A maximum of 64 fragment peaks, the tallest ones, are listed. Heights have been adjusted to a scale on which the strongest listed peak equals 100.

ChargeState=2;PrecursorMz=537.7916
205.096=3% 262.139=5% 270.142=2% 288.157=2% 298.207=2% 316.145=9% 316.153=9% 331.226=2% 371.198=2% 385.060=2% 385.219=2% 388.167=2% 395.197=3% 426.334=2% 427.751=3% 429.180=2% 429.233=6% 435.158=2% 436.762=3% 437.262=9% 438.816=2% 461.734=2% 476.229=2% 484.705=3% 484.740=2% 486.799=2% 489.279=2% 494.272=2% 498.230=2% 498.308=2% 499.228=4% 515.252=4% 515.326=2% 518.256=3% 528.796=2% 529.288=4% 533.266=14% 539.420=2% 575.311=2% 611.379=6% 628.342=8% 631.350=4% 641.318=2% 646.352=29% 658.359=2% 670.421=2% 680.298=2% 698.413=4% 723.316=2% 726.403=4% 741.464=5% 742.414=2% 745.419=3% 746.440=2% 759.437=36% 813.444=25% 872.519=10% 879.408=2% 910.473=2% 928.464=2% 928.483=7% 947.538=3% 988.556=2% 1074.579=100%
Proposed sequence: SDLLIRDDK
Match confidence: very high, 99%
Chemical formula: C45H79N13O17
Theoretical neutral mass: 1073.5717 Da
Error: -2.8 ppm
Intensity explained: 69%
Cleavages seen: 8 of 8
Organism: Caulobacter vibrioides
Specificity: one end was not made by the enzyme
Matched peaks:
262.14,y2
533.27,y4
646.35,y5
759.44,y6
872.52,y7
436.76,y7++
494.27,y8++
316.15,b3
429.23,b4
698.41,b6
813.44,b7
928.46,b8
515.25,y4-H2O
628.34,y5-H2O
742.41,y6-NH3
427.75,y7-H2O++
910.47,b8-H2O
288.16,a3
670.42,a6
1074.58,precursor
385.22,internal-IRD

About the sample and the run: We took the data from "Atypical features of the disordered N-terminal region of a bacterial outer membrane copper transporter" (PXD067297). Species: Caulobacter vibrioides NA1000. Conditions of this sample: strain: NA1000; medium: PYE. Peptides were generated by digestion with trypsin. The mass spectrometer was timsTOF Pro.